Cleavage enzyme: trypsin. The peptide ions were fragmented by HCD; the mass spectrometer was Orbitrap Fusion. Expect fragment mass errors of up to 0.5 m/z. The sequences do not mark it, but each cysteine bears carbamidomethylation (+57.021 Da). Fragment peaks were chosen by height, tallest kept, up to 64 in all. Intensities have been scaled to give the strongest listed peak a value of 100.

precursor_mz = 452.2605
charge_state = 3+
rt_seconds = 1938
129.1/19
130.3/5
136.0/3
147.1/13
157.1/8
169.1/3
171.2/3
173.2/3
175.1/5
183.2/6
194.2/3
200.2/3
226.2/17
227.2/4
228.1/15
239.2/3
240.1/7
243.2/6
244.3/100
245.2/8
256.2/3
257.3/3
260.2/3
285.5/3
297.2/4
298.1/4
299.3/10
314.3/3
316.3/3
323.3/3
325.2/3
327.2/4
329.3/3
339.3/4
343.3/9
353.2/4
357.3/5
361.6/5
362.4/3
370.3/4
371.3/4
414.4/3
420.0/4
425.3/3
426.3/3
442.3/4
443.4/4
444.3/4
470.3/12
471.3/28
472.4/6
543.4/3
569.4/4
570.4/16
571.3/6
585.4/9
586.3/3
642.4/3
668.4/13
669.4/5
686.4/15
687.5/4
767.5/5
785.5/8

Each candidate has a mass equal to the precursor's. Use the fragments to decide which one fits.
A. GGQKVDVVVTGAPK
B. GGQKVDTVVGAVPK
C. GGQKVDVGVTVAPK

B, which is GGQKVDTVVGAVPK. Counting the matched b and y ions gives 7 for A, 16 for B and 9 for C.

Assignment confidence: 0.99
Identified fragments: {"y1": 147.1, "y2": 244.3, "y3": 343.3, "y5": 471.3, "y6": 570.4, "b3": 243.2, "b5": 470.3, "b6": 585.4, "b7": 686.4, "b8": 785.5, "y1-H2O": 129.1, "y3-H2O": 325.2, "b4-H2O": 353.2, "b7-H2O": 668.4, "b8-H2O": 767.5, "y2-H2O or b3-NH3": 226.2, "y5 isotope": 472.4, "y6 isotope": 571.3, "b6 isotope": 586.3, "b7 isotope": 687.5}